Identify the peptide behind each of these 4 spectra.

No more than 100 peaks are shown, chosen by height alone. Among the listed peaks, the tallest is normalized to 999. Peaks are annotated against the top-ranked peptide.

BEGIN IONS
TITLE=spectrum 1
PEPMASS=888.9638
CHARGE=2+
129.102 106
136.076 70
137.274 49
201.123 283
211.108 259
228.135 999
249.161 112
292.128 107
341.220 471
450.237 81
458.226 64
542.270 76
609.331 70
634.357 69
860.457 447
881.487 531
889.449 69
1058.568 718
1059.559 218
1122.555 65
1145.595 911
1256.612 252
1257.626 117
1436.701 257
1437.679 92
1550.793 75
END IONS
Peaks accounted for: 450.237 y_4+; 634.357 y_6+; 860.457 y_8+; 1058.568 y_10+; 1145.595 y_11+; 1436.701 y_13+; 228.135 b_2+; 341.220 b_3+; 129.102 y_1-H2O+; 1256.612 y_12-NH3+; 211.108 b_2-NH3+; 292.128 internal YQ; 136.076 imm Y; 1257.626 y_12-NH3+ M+1
Peptide call: VQLYQSPTPELAMATK
Certainty: 90%
Competing matches: n/a

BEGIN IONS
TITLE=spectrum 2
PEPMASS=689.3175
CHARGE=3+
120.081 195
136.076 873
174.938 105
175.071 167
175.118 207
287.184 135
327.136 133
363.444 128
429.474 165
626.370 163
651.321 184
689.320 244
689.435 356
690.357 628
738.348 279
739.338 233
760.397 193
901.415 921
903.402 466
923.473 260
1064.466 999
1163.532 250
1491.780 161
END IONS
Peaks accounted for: 651.321 y_6+; 738.348 y_7+; 901.415 y_8+; 1064.466 y_9+; 1163.532 y_10+; 903.402 b_9+; 175.071 a_2+; 689.320 parent+++; 327.136 internal YY; 136.076 imm Y
Peptide call: DSSSDAVQIVYYSSC(+57.02)LSGK
Certainty: 90%
Competing matches: n/a

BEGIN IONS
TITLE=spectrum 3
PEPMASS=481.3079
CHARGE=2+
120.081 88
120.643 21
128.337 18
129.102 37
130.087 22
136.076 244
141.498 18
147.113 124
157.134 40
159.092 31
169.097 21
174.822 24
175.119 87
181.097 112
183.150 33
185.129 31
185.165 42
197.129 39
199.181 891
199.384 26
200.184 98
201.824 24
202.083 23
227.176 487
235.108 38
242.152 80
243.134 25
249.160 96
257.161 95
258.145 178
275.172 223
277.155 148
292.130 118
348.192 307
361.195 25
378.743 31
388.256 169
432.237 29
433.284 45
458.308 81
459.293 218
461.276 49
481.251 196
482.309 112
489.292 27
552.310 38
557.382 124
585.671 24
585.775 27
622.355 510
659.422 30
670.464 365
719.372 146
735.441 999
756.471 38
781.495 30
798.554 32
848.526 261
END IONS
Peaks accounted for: 147.113 y_1+; 275.172 y_2+; 388.256 y_3+; 459.293 y_4+; 622.355 y_5+; 735.441 y_6+; 848.526 y_7+; 227.176 b_2+; 129.102 y_1-H2O+; 130.087 y_1-NH3+; 257.161 y_2-H2O+; 258.145 y_2-NH3+; 199.181 a_2+; 157.134 internal AI-CO; 185.129 internal AI; 235.108 internal YA; 242.152 internal IQ; 249.160 internal LY-CO; 277.155 internal LY; 348.192 internal LYA; 461.276 internal LLYA; 136.076 imm Y; 200.184 a_2+ M+1
Peptide call: LLLYAIQK
Certainty: 99%
Competing matches: n/a

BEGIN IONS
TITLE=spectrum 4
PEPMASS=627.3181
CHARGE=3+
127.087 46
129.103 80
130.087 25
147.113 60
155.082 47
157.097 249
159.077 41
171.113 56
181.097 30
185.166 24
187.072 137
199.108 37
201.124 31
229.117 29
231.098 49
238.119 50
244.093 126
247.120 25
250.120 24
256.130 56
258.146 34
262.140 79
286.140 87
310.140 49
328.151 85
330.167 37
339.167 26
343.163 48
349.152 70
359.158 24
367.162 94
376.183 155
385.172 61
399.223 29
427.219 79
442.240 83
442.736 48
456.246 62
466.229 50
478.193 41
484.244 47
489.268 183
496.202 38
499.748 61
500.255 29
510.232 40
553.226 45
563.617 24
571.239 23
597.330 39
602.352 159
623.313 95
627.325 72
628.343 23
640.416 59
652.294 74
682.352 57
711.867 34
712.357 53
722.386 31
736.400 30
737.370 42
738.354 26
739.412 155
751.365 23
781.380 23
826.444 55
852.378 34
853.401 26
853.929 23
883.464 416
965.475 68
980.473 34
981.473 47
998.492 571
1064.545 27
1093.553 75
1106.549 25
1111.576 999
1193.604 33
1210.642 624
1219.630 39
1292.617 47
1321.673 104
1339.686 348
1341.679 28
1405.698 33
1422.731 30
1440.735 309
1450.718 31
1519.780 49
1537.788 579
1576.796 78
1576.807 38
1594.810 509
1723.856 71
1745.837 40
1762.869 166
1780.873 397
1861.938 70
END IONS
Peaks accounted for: 147.113 y_1+; 262.140 y_2+; 376.183 y_3+; 489.268 y_4+; 602.352 y_5+; 739.412 y_6+; 826.444 y_7+; 883.464 y_8+; 442.240 y_8++; 998.492 y_9+; 499.748 y_9++; 1111.576 y_10+; 1210.642 y_11+; 1339.686 y_12+; 1440.735 y_13+; 1537.788 y_14+; 1594.810 y_15+; 1723.856 y_16+; 1780.873 y_17+; 157.097 b_2+; 286.140 b_3+; 343.163 b_4+; 130.087 y_1-NH3+; 359.158 y_3-NH3+; 722.386 y_6-NH3+; 980.473 y_9-H2O+; 981.473 y_9-NH3+; 1321.673 y_12-H2O+; 1422.731 y_13-H2O+; 711.867 y_13-H2O++; 712.357 y_13-NH3++; 1519.780 y_14-H2O+; 1576.796 y_15-H2O+; 1762.869 y_17-H2O+; 652.294 b_7-H2O+; 751.365 b_8-H2O+; 129.103 a_2+; 258.146 a_3+; 127.087 internal GP-CO; 155.082 internal GP; 159.077 internal GE-CO; 171.113 internal PT-CO; 181.097 internal PT-H2O; 187.072 internal GE; 199.108 internal PT; 201.124 internal EV-CO; 229.117 internal EV; 231.098 internal TE; 238.119 internal GPT-H2O; 244.093 internal GEG; 256.130 internal GPT; 310.140 internal PTE-H2O; 328.151 internal PTE; 330.167 internal TEV; 385.172 internal EGPT; 427.219 internal PTEV; 456.246 internal LLND
Peptide call: VGEGPTEVLDGSHLLNDK
Certainty: 99%
Competing matches: n/a

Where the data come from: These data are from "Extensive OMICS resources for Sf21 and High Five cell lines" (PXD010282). Species in the dataset: Spodoptera frugiperda and Trichoplusia ni. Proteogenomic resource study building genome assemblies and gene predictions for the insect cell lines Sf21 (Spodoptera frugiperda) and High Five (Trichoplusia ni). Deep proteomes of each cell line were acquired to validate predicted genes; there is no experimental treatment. The proteins had been digested by trypsin. Fragment m/z values are singly charged equivalents where a charge could be assigned, and as recorded otherwise.